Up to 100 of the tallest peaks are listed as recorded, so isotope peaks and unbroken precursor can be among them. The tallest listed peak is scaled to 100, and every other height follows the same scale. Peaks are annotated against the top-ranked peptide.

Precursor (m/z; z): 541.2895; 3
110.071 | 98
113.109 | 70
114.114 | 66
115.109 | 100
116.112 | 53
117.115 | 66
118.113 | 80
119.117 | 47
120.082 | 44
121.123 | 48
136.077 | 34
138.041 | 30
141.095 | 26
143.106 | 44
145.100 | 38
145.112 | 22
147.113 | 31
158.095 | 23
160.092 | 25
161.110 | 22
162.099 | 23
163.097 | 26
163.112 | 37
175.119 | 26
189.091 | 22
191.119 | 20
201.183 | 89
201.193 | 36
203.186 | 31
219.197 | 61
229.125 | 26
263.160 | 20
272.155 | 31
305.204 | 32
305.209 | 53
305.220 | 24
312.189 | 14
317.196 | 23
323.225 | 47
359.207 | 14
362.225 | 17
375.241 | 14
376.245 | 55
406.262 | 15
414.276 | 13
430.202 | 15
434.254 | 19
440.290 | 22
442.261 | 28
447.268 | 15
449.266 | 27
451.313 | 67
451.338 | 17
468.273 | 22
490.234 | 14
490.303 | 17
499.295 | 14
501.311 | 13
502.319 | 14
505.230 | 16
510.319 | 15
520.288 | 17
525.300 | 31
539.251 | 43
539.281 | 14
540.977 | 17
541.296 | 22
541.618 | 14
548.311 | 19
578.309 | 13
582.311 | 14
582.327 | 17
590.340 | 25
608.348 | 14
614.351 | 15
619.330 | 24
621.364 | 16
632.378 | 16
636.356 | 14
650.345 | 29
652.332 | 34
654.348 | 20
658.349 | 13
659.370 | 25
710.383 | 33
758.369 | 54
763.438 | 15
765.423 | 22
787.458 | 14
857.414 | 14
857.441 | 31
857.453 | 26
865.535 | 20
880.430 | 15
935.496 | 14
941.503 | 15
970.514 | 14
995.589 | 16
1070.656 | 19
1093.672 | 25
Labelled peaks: 110.071 [imm. H], 113.109 [reporter], 114.114 [reporter], 115.109 [reporter], 116.112 [reporter], 117.115 [reporter], 118.113 [reporter], 119.117 [reporter], 121.123 [reporter], 136.077 [imm. Y], 158.095 [y1-NH3], 175.119 [y1], 263.160 [b2-H2O++], 272.155 [b2++], 305.209 [cleaved tag], 414.276 [a1], 442.261 [b1], 525.300 [b2-H2O], 539.251 [y5], 614.351 [b3], 652.332 [y6], 658.349 [b9-H2O++], 765.423 [y7], 857.441 [b5], 880.430 [y8], 970.514 [b6]
Top candidate: [iTRAQ8plex]-HTAQDLLSYGGR - very likely
Modified residues: an iTRAQ 8-plex tag on the N-terminus; Theoretical neutral mass: 1620.8527 Da; Precursor error: -3.7 ppm; Matched intensity: 37%; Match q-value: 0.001; Precursor neutral mass: 1620.847 Da; Residues the ladder does not order: S8-G11

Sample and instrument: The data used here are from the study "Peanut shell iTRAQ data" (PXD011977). Species sampled: Arachis hypogaea. Experimental condition: run type: fraction series; material: shell; extract: high-pH reversed-phase peptide fraction; itraq channels: mixed treatment conditions. Enzyme: trypsin. The instrument was TripleTOF 5600.